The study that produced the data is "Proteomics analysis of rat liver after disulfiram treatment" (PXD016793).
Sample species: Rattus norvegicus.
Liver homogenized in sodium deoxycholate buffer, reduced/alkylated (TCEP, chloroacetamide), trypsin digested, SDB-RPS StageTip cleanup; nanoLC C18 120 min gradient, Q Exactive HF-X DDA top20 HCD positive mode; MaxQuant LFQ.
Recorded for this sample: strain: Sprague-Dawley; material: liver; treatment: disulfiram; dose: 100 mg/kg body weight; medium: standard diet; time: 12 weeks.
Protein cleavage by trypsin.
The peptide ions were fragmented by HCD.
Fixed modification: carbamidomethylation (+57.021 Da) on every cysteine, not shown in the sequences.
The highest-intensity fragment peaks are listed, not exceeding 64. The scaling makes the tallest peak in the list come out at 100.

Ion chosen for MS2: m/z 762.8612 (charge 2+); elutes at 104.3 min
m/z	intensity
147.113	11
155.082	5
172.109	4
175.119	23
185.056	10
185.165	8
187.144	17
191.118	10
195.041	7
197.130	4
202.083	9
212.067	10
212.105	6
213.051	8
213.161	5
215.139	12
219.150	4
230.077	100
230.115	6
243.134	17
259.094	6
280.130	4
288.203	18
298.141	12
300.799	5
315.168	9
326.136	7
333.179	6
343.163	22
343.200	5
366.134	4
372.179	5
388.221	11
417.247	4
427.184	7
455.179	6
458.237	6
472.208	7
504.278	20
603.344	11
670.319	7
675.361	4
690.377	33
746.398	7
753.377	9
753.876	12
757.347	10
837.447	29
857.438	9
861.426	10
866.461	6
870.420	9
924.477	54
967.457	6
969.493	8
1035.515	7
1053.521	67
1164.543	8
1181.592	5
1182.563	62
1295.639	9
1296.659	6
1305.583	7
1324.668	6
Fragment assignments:
- y1, 175.119
- y2, 288.203
- y3, 417.247
- y4, 504.278
- y5, 603.344
- y6, 690.377
- y7, 837.447
- y8, 924.477
- y9, 1053.521
- y10, 1182.563
- y11, 1295.639
- b2, 230.077
- b3, 343.163
- b4, 472.208
- y9-H2O, 1035.515
- y10-H2O, 1164.543
- b2-H2O, 212.067
- b2-NH3, 213.051
- b3-NH3, 326.136
- b4-NH3, 455.179
- a2, 202.083
- a3, 315.168
- int LE-CO, 215.139
- int LE, 243.134
- int EE, 259.094
- int LEE, 372.179
Top hit: DNLEESFSVSELR
Match confidence: 99%
Elemental formula: C64H101N17O26
Mass error: -1.7 ppm
Explained intensity: 67%
Backbone bonds with an ion: 11 of 12
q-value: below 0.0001
Protein: Endoribonuclease LACTB2 (Lactb2, Q561R9)
Protein positions: 230-242
Neutral mass: 1523.708 Da